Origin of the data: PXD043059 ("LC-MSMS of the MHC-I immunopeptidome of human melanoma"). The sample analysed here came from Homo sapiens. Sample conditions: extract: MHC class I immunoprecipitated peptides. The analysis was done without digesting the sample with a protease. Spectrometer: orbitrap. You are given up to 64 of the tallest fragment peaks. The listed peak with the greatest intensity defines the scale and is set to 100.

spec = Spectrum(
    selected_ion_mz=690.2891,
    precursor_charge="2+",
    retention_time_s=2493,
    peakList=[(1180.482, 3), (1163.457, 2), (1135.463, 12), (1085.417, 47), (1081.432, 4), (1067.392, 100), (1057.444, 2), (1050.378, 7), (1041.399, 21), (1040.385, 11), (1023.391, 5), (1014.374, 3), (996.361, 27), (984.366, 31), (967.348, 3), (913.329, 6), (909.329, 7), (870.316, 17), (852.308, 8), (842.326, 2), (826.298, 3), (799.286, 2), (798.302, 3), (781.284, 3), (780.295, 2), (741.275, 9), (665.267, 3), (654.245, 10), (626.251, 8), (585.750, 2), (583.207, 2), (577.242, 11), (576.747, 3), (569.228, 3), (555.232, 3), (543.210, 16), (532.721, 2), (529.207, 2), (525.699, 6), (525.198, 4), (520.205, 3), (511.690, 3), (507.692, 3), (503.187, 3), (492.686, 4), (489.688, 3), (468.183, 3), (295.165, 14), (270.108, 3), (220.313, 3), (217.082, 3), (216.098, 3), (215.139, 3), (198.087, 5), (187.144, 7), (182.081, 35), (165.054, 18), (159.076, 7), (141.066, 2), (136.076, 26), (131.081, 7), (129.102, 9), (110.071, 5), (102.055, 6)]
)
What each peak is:
  102.06 E immonium
  110.07 H immonium
  131.08 a2
  136.08 Y immonium
  141.07 b2-H2O
  159.08 b2
  182.08 y1
  187.14 internal TL-CO
  198.09 internal NT-H2O
  215.14 internal TL
  216.10 internal NT
  217.08 internal SE
  270.11 b3-H2O
  295.17 y2
  468.18 internal NHSE
  492.69 b9++
  543.21 b10++
  626.25 a6
  654.25 b6
  741.28 b7
  842.33 a8
  852.31 b8-H2O
  870.32 b8
  967.35 b9-NH3
  984.37 b9
  1067.39 b10-H2O
  1085.42 b10
  1180.48 b11-H2O
Assignment: ASEDNHSENTLY
Estimated confidence: 99%
Formula: C56H82N16O25; Theoretical neutral mass: 1378.5637 Da; Matched intensity: 65%; Bonds covered: 7 of 11; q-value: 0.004; Source protein: Serum response factor-binding protein 1 (SRFBP1, Q8NEF9); Location: 139-150; Residues the ladder does not order: A1-S2, E3-H6